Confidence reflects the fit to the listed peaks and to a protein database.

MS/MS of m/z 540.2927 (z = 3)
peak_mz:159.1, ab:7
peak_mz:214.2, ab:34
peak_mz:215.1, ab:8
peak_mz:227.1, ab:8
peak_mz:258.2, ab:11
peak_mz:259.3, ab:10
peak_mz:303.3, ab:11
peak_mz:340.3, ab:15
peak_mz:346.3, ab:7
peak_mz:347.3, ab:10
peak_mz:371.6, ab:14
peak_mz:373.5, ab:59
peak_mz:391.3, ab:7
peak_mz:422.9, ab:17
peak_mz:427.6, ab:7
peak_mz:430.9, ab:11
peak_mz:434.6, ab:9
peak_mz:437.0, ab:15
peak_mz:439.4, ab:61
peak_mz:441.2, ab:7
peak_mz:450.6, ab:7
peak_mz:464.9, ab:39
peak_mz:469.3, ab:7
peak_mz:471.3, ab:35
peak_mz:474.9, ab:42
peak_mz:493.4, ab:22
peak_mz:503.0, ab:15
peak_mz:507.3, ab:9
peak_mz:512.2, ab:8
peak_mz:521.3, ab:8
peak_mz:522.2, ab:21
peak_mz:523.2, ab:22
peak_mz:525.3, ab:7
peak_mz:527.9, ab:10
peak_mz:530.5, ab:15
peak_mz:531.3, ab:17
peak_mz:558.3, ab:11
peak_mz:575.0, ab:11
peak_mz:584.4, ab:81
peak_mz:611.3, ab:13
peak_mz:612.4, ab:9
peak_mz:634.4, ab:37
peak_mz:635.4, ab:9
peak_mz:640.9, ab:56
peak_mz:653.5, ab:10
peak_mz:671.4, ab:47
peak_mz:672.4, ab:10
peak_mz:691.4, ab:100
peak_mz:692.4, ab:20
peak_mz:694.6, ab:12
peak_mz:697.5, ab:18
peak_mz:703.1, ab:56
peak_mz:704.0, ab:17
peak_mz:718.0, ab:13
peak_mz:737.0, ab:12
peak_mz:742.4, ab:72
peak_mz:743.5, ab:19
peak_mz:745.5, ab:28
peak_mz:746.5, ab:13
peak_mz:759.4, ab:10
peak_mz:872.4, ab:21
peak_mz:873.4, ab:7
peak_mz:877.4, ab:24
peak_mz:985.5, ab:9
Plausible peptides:
1) IAEPFIAWGYPNLK | high, 99%
PTMs: none
Calculated mass: 1617.8555 Da
Matched intensity: 47%
Backbone bonds with an ion: 9 of 13
Measured neutral mass: 1617.856 Da
Fragment annotation:
peak_mz:159.1, ab:7, ann:W immonium
peak_mz:214.2, ab:34, ann:n/a
peak_mz:215.1, ab:8, ann:n/a
peak_mz:227.1, ab:8, ann:n/a
peak_mz:258.2, ab:11, ann:n/a
peak_mz:259.3, ab:10, ann:n/a
peak_mz:303.3, ab:11, ann:n/a
peak_mz:340.3, ab:15, ann:n/a
peak_mz:346.3, ab:7, ann:y6(2+)
peak_mz:347.3, ab:10, ann:n/a
peak_mz:371.6, ab:14, ann:n/a
peak_mz:373.5, ab:59, ann:n/a
peak_mz:391.3, ab:7, ann:n/a
peak_mz:422.9, ab:17, ann:n/a
peak_mz:427.6, ab:7, ann:n/a
peak_mz:430.9, ab:11, ann:n/a
peak_mz:434.6, ab:9, ann:n/a
peak_mz:437.0, ab:15, ann:n/a
peak_mz:439.4, ab:61, ann:y7(2+)
peak_mz:441.2, ab:7, ann:n/a
peak_mz:450.6, ab:7, ann:n/a
peak_mz:464.9, ab:39, ann:b8(2+)
peak_mz:469.3, ab:7, ann:n/a
peak_mz:471.3, ab:35, ann:y4
peak_mz:474.9, ab:42, ann:y8(2+)
peak_mz:493.4, ab:22, ann:b9(2+)
peak_mz:503.0, ab:15, ann:n/a
peak_mz:507.3, ab:9, ann:n/a
peak_mz:512.2, ab:8, ann:n/a
peak_mz:521.3, ab:8, ann:n/a
peak_mz:522.2, ab:21, ann:n/a
peak_mz:523.2, ab:22, ann:n/a
peak_mz:525.3, ab:7, ann:n/a
peak_mz:527.9, ab:10, ann:n/a
peak_mz:530.5, ab:15, ann:n/a
peak_mz:531.3, ab:17, ann:y9(2+)
peak_mz:558.3, ab:11, ann:b5
peak_mz:575.0, ab:11, ann:b10(2+)
peak_mz:584.4, ab:81, ann:n/a
peak_mz:611.3, ab:13, ann:n/a
peak_mz:612.4, ab:9, ann:n/a
peak_mz:634.4, ab:37, ann:y5
peak_mz:635.4, ab:9, ann:y5 iso1
peak_mz:640.9, ab:56, ann:n/a
peak_mz:653.5, ab:10, ann:y11(2+)
peak_mz:671.4, ab:47, ann:b6
peak_mz:672.4, ab:10, ann:b6 iso1
peak_mz:691.4, ab:100, ann:y6
peak_mz:692.4, ab:20, ann:y6 iso1
peak_mz:694.6, ab:12, ann:n/a
peak_mz:697.5, ab:18, ann:n/a
peak_mz:703.1, ab:56, ann:n/a
peak_mz:704.0, ab:17, ann:n/a
peak_mz:718.0, ab:13, ann:y12(2+)
peak_mz:737.0, ab:12, ann:b13(2+)
peak_mz:742.4, ab:72, ann:b7
peak_mz:743.5, ab:19, ann:b7 iso1
peak_mz:745.5, ab:28, ann:n/a
peak_mz:746.5, ab:13, ann:n/a
peak_mz:759.4, ab:10, ann:n/a
peak_mz:872.4, ab:21, ann:n/a
peak_mz:873.4, ab:7, ann:n/a
peak_mz:877.4, ab:24, ann:y7
peak_mz:985.5, ab:9, ann:b9

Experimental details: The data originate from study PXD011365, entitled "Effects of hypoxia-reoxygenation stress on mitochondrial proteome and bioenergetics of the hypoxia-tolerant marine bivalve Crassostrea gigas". Sample source (organism): Magallana gigas. The sample: material: gill mitochondria; extract: phosphoprotein-enriched mitochondrial proteins. The digest was prepared with trypsin. Fragment m/z values are accurate only to about 0.5.